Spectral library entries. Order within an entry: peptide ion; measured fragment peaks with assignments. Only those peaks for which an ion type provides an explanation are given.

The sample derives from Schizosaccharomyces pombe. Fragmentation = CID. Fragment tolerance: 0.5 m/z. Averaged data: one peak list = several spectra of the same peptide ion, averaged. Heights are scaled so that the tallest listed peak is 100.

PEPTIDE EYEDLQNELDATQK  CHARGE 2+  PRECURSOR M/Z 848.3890
376.3/27.2 [y3]
447.3/19.4 [y4]
519.2/30.1 [b4-H2O]
562.3/48.3 [y5]
563.2/9.9 [y5 13C]
632.2/27.1 [b5-H2O]
650.4/9.1 [b5]
675.4/44.5 [y6]
778.5/16.7 [b6]
804.4/35.9 [y7]
805.5/11.2 [y7 13C]
839.7/12.5 [precursor-H2O^2+]
874.4/10.8 [b7-H2O]
901.5/9.9 [y8-NH3]
918.5/100.0 [y8]
919.5/25.5 [y8 13C]
1003.4/30.2 [b8-H2O]
1029.5/26.8 [y9-NH3]
1046.5/43.8 [y9]
1047.6/15.3 [y9 13C]
1159.6/14.4 [y10]
1249.5/13.0 [b10]
1274.6/16.7 [y11]
1303.6/9.6 [b11-NH3]
1549.7/9.6 [b13]
Estimated confidence: 0.99

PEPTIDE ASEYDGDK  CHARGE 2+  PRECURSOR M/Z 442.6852
159.1/6.0 [b2]
244.1/3.2 [y2-H2O]
270.2/7.5 [b3-H2O]
319.3/5.0 [y3]
363.8/4.3 [y6^2+]
407.3/10.4 [y7^2+]
433.6/100.0 [precursor-H2O^2+]
597.3/25.7 [y5]
726.3/49.3 [y6]
813.4/6.2 [y7]
Estimated confidence: 0.99

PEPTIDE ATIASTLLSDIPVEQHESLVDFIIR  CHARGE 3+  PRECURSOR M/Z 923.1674
640.3/8.8 [b7-H2O]
753.4/12.8 [b8-H2O]
771.4/4.8 [b8]
840.4/9.9 [b9-H2O]
841.6/100.0 [y14^2+]
898.2/45.7 [y15^2+]
955.7/70.2 [y16^2+]
973.5/9.6 [b10]
990.1/4.6 [y17-H2O^2+]
999.2/95.6 [y17^2+]
1053.2/5.2 [b20^2+]
1055.8/87.8 [y18^2+]
1068.5/13.4 [b11-H2O]
1086.5/11.7 [b11]
1112.3/18.7 [y19^2+]
1162.8/11.4 [y20^2+]
1206.3/16.6 [y21^2+]
1240.8/4.4 [b23^2+]
1241.9/9.1 [y22^2+]
Estimated confidence: 0.99

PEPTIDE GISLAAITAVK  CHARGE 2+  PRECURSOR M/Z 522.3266
246.2/9.8 [y2]
317.3/33.7 [y3]
353.2/22.0 [b4-H2O]
371.2/9.8 [b4]
418.3/54.4 [y4]
424.3/18.7 [b5-H2O]
428.4/8.3 [y9-H2O^2+]
437.3/15.0 [y9^2+]
442.3/31.6 [b5]
531.4/21.9 [y5]
602.4/85.5 [y6]
608.3/12.5 [b7-H2O]
626.4/39.3 [b7]
673.4/99.4 [y7]
727.4/34.8 [b8]
780.4/9.6 [b9-H2O]
786.5/19.3 [y8]
798.4/15.8 [b9]
873.5/100.0 [y9]
874.5/8.0 [y9 13C]
879.5/20.4 [b10-H2O]
897.5/94.3 [b10]
Estimated confidence: 0.99